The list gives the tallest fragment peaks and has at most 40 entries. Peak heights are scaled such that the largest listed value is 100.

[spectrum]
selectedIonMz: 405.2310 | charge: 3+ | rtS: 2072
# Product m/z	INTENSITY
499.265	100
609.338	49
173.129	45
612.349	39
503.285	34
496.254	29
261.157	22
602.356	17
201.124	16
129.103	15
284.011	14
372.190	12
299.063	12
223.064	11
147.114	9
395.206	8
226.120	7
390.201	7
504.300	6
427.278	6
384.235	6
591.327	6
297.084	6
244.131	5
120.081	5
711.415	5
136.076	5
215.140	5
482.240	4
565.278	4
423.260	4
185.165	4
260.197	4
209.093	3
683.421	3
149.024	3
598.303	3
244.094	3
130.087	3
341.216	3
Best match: RLNDLVLENK
Assignment confidence: 90%
Other possibilities: nothing close
PTMs: none
Molecular formula: C52H92N16O17
Monoisotopic mass: 1212.6826 Da
Mass error: -9.4 ppm
From protein: Nuclear factor interleukin-3-regulated protein (NFIL3, Q16649)
Position in protein: 95-104
Neutral mass: 1212.671 Da
Labelled peaks:
m/z 129.10: y1-H2O
m/z 130.09: y1-NH3
m/z 147.11: y1
m/z 244.09: internal EN
m/z 244.13: y2-NH3
m/z 261.16: y2
m/z 372.19: y3-H2O
m/z 384.24: b3
m/z 390.20: y3
m/z 482.24: b4-NH3
m/z 499.27: b4
m/z 503.29: y4
m/z 602.36: y5
m/z 612.35: b5
m/z 683.42: a6
m/z 711.42: b6

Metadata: The sample was taken from Homo sapiens. Digestion was done with trypsin. These are HCD spectra.